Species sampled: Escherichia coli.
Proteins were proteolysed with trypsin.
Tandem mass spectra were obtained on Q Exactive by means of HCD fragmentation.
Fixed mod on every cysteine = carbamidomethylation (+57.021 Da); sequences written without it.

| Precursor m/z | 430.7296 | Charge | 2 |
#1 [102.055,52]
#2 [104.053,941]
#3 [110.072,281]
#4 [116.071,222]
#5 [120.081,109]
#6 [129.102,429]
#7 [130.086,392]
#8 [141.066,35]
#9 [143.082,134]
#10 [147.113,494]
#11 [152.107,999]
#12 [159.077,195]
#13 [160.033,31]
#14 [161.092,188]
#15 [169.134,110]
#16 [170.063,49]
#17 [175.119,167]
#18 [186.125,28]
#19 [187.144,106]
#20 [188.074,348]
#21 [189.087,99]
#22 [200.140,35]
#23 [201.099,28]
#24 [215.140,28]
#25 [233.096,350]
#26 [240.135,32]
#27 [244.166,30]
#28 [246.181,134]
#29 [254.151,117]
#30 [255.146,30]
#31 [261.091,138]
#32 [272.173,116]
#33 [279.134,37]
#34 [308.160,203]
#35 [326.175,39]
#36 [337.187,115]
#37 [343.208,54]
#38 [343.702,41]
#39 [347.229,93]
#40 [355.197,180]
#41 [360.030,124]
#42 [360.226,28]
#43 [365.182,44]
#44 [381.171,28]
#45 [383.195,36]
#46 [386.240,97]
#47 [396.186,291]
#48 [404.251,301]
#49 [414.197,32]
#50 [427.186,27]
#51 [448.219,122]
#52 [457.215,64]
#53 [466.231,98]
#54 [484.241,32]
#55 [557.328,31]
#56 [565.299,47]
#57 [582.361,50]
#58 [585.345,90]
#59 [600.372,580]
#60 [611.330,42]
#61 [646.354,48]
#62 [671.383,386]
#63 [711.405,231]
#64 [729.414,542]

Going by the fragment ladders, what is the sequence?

The precursor, m/z 430.7296 with charge state 2+, has neutral mass 859.445 Da.

Here is the y series, read from the C-terminus and starting from water plus a proton (19.018):
y1 147.113: +128.095 = K
y2 246.181: +99.068 = V
y3 347.229: +101.048 = T
y4 404.251: +57.022 = G
y(n) 600.372: +196.121 = maybe P + V; order not shown
y(n) 729.414: +129.042 = E
Delta mass, final y ion to intact peptide (MH+): 131.04 = M

We read the b series from the N-terminus, starting from a proton (1.007):
b2 261.091: +260.084 = maybe E + M; order not shown
b(n) 457.215: +196.124 = maybe P + V; order not shown

These singly charged ions give only part of the sequence: ME<gap 196.124>GTVK.

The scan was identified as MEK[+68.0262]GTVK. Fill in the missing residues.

- K[+68.0262]: calculated 196.121, observed 196.124
Its calculated mass is 859.447 Da, and the precursor gives 859.445.

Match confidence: almost certain
Fragment assignments: 147.113 [y_1], 246.181 [y_2], 347.229 [y_3], 404.251 [y_4], 600.372 [y_5], 729.414 [y_6], 261.091 [b_2], 457.215 [b_3], 129.102 [y_1-18], 130.086 [y_1-17], 386.240 [y_4-18], 582.361 [y_5-18], 711.405 [y_6-18], 233.096 [a_2], 141.066 [int(GT-18)], 159.077 [int(GT)], 254.151 [int(K[+68.0262]G)], 337.187 [int(K[+68.0262]GT-18)], 355.197 [int(K[+68.0262]GT)], 365.182 [int(EK[+68.0262]G-18)], 383.195 [int(EK[+68.0262]G)], 484.241 [int(EK[+68.0262]GT)], 102.055 [E immonium], 104.053 [M immonium]